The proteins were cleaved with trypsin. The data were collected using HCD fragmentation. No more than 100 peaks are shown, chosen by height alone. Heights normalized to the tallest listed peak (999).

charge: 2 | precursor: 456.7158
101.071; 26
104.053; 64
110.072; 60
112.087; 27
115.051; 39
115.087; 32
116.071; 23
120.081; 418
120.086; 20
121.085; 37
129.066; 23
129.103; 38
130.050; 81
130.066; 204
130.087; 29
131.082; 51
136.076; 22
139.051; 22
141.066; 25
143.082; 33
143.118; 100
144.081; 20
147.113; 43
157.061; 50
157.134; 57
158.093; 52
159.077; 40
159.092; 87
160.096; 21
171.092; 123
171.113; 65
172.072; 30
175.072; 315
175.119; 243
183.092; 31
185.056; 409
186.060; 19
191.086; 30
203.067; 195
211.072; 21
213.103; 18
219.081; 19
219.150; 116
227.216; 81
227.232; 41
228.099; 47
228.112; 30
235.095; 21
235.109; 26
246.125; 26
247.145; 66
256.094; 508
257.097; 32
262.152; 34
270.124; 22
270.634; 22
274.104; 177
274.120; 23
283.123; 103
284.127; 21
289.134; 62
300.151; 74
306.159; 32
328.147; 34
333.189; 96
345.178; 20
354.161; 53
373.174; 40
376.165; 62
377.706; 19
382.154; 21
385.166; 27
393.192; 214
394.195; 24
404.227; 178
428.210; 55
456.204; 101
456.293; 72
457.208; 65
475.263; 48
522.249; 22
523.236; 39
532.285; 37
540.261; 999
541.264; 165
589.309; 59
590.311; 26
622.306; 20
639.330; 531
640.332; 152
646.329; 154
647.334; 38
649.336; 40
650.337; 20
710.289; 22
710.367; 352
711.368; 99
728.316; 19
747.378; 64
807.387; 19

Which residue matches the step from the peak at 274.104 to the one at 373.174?
Peak-to-peak difference 99.070; matches valine (V), residue mass 99.068.

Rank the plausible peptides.
DSAVFSMR, 99%

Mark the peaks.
[(104.053, "imm M"), (112.087, "imm R-NH3"), (120.081, "imm F"), (121.085, "imm F+i"), (131.082, "int. SA-CO"), (141.066, "int. SA-H2O"), (143.118, "int. AV-CO"), (158.093, "y1-NH3"), (159.077, "int. SA"), (171.113, "int. AV"), (175.072, "a2"), (175.119, "y1"), (185.056, "b2-H2O"), (186.060, "b2-H2O+i"), (191.086, "int. SM-CO"), (203.067, "b2"), (219.081, "int. SM"), (235.109, "int. FS"), (256.094, "b3-H2O"), (257.097, "b3-H2O+i"), (270.634, "y4(2+)"), (274.104, "b3"), (289.134, "y2-NH3"), (306.159, "y2"), (345.178, "a4"), (373.174, "b4"), (376.165, "y3-NH3"), (393.192, "y3"), (394.195, "y3+i"), (522.249, "y4-H2O"), (523.236, "y4-NH3"), (540.261, "y4"), (541.264, "y4+i"), (622.306, "y5-NH3"), (639.330, "y5"), (640.332, "y5+i"), (710.367, "y6"), (711.368, "y6+i")]
Apparently also in the isolation window: VFTSWTGGGAAASR (3+), giving b2 247.145, y2 262.152, y3 333.189, y4 404.227, y5 475.263, y6 532.285, y7 589.309, y8 646.329, y9 747.378